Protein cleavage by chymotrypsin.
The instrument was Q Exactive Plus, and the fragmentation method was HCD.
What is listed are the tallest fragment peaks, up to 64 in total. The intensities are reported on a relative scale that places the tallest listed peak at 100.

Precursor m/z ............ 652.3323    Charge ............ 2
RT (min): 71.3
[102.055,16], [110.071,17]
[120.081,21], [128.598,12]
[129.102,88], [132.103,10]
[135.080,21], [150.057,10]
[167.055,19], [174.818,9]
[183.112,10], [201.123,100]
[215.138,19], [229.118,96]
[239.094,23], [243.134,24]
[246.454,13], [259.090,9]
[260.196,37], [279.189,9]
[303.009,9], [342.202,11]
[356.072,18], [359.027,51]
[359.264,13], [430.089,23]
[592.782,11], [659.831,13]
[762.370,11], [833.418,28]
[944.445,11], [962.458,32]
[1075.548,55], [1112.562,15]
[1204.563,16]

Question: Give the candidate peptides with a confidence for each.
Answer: VELESEEEVKL [very high, 99%]

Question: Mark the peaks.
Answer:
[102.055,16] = immonium E, [110.071,17] = ?
[120.081,21] = ?, [128.598,12] = ?
[129.102,88] = ?, [132.103,10] = y1
[135.080,21] = ?, [150.057,10] = ?
[167.055,19] = ?, [174.818,9] = ?
[183.112,10] = ?, [201.123,100] = a2
[215.138,19] = int EL-CO, [229.118,96] = b2
[239.094,23] = ?, [243.134,24] = int EL
[246.454,13] = ?, [259.090,9] = int EE
[260.196,37] = y2, [279.189,9] = ?
[303.009,9] = ?, [342.202,11] = b3
[356.072,18] = ?, [359.027,51] = ?
[359.264,13] = y3, [430.089,23] = ?
[592.782,11] = ?, [659.831,13] = ?
[762.370,11] = ?, [833.418,28] = y7
[944.445,11] = ?, [962.458,32] = y8
[1075.548,55] = y9, [1112.562,15] = ?
[1204.563,16] = ?

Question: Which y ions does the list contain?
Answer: y1, y2, y3, y7, y8 and y9.

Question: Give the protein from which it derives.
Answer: Heterogeneous nuclear ribonucleoprotein H2 (HNRNPH2, P55795), residues 59 to 69.

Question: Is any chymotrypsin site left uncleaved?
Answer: The number of missed sites is 1: after L3.